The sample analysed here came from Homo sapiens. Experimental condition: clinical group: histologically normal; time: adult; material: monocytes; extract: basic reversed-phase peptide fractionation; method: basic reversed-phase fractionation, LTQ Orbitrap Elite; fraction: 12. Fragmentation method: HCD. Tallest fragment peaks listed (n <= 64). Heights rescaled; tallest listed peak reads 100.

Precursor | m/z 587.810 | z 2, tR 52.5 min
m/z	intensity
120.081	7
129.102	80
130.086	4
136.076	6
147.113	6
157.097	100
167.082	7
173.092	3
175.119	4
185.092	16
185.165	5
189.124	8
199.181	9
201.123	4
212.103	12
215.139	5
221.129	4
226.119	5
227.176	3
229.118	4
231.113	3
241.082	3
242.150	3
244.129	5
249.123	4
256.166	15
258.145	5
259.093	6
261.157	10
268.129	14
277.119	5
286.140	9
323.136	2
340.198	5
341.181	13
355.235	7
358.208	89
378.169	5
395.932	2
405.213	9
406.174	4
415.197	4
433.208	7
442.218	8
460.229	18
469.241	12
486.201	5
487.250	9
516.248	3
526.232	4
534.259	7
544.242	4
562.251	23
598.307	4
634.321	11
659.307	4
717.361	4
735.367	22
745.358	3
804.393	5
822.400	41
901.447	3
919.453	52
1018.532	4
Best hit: [Carbamyl]-LVPSTFEPNK
Certainty: 0.99
Mods: carbamylation on the N-terminus; Formula: C53H83N13O17; Calculated monoisotopic mass: 1173.6030 Da; Intensity explained: 81%; Cleavages seen: 9 of 9; Source protein: Calpain-2 catalytic subunit (CAPN2, P17655); Residues: 484-493; Protein's organism: Homo sapiens; Precursor neutral mass: 1173.605 Da; Order taken from the database: none
Explained peaks:
* 147.11 = y1
* 261.16 = y2
* 358.21 = y3
* 487.25 = y4
* 634.32 = y5
* 735.37 = y6
* 822.40 = y7
* 919.45 = y8
* 460.23 = y8^2
* 157.10 = b1
* 256.17 = b2
* 130.09 = y1-NH3
* 244.13 = y2-NH3
* 340.20 = y3-H2O
* 341.18 = y3-NH3
* 469.24 = y4-H2O
* 717.36 = y6-H2O
* 804.39 = y7-H2O
* 901.45 = y8-H2O
* 129.10 = a1
* 167.08 = int PS-H2O
* 185.09 = int PS
* 212.10 = int PN
* 221.13 = int TF-CO
* 231.11 = int TF-H2O
* 249.12 = int TF
* 268.13 = int PST-H2O
* 277.12 = int FE
* 286.14 = int PST
* 378.17 = int TFE
* 433.21 = int PSTF
* 562.25 = int PSTFE
* 659.31 = int PSTFEP
* 120.08 = imm. F